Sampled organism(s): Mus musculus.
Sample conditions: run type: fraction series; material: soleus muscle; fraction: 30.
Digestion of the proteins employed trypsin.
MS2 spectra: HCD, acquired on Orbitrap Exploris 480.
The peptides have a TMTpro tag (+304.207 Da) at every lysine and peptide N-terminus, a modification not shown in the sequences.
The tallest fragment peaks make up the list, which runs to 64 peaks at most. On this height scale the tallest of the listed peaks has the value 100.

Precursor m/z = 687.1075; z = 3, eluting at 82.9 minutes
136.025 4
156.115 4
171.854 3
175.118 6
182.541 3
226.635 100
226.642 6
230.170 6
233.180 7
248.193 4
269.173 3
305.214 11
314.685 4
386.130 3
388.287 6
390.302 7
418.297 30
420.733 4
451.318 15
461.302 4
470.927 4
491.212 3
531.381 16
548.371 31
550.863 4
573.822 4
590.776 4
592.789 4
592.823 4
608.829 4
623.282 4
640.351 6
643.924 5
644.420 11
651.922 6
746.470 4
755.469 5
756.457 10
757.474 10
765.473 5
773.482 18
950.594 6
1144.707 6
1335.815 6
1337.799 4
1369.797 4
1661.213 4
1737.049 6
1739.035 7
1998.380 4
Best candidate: LLPEPKPQPK 99%
PTMs: only the fixed ones
Molecular formula: C78[13C]21H166N16[15N]6O23
Mass error: -0.8 ppm
Protein match: Titin (Ttn, A2ASS6)
Protein positions: 12726-12735
Organism: Mus musculus
Residues whose order the peaks leave open: P3-E4, P5-K6, P7-Q8
Assignments: 548.371 is y2, 418.297 is b1, 773.482 is y4, 531.381 is b2, 451.318 is y1, 305.214 is cleaved tag, 757.474 is b4, 756.457 is y4-NH3, 390.302 is a1, 651.922 is y6++, 755.469 is y4-H2O, 643.924 is b6++